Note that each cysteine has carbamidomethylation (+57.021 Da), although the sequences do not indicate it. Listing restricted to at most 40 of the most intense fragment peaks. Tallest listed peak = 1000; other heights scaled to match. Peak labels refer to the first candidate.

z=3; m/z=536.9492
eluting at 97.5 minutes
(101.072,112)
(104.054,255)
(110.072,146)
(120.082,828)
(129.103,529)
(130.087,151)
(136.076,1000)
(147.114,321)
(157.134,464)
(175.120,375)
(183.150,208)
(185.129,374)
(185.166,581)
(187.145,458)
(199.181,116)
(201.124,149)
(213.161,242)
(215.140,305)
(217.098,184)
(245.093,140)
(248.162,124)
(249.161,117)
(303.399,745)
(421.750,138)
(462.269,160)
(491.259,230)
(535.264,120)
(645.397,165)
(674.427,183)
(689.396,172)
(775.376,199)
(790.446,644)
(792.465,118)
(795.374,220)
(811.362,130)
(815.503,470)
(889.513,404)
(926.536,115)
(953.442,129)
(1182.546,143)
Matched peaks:
104.054	immonium M
129.103	y1-H2O
130.087	y1-NH3
147.114	y1
185.166	a2
213.161	b2
248.162	y2
811.362	y7
953.442	y9
1182.546	y12
Interpretation: VLTLASAAAPMSPETK, carrying a sodium ion in place of a proton (+21.982 Da) at an undetermined site
Confidence: low
Other possibilities: none

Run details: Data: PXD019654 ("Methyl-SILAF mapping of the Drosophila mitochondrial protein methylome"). Species of origin: Drosophila melanogaster. Protease: trypsin. How were the ions fragmented? By HCD.